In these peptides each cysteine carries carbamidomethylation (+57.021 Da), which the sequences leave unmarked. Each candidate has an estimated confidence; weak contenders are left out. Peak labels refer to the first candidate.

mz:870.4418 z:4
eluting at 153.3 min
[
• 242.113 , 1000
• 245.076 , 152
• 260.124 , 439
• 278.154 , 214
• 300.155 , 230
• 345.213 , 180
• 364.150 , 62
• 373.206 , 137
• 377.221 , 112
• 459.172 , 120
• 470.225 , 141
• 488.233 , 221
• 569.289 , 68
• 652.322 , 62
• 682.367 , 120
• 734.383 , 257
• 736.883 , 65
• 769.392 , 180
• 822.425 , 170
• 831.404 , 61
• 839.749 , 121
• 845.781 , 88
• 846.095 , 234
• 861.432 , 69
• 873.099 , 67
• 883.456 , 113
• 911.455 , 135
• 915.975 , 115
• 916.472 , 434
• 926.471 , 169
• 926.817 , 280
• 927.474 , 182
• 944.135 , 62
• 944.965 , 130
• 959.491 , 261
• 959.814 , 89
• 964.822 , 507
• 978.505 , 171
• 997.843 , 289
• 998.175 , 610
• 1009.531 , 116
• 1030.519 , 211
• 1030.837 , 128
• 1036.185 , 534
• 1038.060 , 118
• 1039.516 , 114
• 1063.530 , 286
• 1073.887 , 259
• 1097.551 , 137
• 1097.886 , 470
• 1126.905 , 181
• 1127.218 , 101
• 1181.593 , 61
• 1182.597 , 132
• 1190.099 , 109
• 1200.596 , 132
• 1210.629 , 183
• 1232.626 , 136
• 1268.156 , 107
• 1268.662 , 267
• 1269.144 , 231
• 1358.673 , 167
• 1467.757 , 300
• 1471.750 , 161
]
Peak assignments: 278.154 y(2) +MK, 377.221 y(3) +V, 682.367 y(6) +PAH, 769.392 y(7) +S, 916.472 y(8) +F, 1063.530 y(9) +F, 1200.596 y(10) +H, 1358.673 y(12) +GT, 1471.750 y(13) +I, 1232.626 y(22)++, 1268.156 y(23)++ +A, 845.781 y(23)+++, 883.456 y(24)+++ +I, 926.471 y(25)+++ +E, 964.822 y(26)+++ +D, 997.843 y(27)+++ +V, 1036.185 y(28)+++ +D, 1073.887 y(29)+++ +L, 1097.551 y(30)+++ +A, 260.124 b(3) +TSA, 373.206 b(4) +L, 488.233 b(5) +D, 1182.597 y(10)-H2O, 242.113 b(3)-H2O, 470.225 b(5)-H2O, 569.289 b(6)-H2O, 345.213 a(4), 245.076 internal DE, 300.155 internal ALD, 459.172 internal DVDE, 998.175 y(27)+++ 13C, 1097.886 y(30)+++ 13C, 1268.662 y(23)++ 13C
Candidate: TSALDVDEIASSTDRPHLVIGTHFFSPAHVMK
ID confidence: confident
PTMs: none; Molecular formula: C154H240N42O48S; Theoretical neutral mass: 3477.7351 Da; Matched intensity: 65%; Source protein: Peroxisomal bifunctional enzyme (EHHADH, Q08426); Protein positions: 410-441; Protein's organism: Homo sapiens; Neutral mass: 3477.738 Da

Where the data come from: Sample source (organism): Homo sapiens. Conditions of this sample: strain: LoVo. Fragmentation: HCD.